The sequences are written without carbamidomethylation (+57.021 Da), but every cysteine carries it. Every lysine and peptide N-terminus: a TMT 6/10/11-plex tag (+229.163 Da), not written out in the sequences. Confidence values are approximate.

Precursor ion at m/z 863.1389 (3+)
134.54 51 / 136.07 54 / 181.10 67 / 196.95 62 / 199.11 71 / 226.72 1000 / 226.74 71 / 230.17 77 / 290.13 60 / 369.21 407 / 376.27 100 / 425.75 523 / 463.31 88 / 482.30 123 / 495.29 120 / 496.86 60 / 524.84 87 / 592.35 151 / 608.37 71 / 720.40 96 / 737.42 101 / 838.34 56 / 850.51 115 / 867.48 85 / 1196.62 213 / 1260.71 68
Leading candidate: QHLELLLDSIPTMFQESK
Certainty: 0.99
Modifications: only the fixed ones
Elemental formula: C111[13C]8H193N25[15N]2O34S
Monoisotopic mass: 2586.4133 Da
Matched intensity: 62%
Bonds covered: 11 of 17
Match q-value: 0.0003
Observed mass: 2586.395 Da
Peak assignments:
- 376.27: y1
- 463.31: y2
- 592.35: y3
- 720.40: y4
- 867.48: y5
- 1196.62: y8
- 495.29: b2
- 608.37: b3
- 737.42: b4
- 369.21: b4^2
- 850.51: b5
- 425.75: b5^2
- 482.30: b6^2
- 1260.71: b9-H2O
- 181.10: internal-PT-H2O
- 199.11: internal-PT
- 230.17: whole tag

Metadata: The biological source of the sample is Arabidopsis thaliana. The sample: material: whole seedlings. Enzymatic digestion was performed using trypsin. Which instrument and fragmentation? Q Exactive and HCD.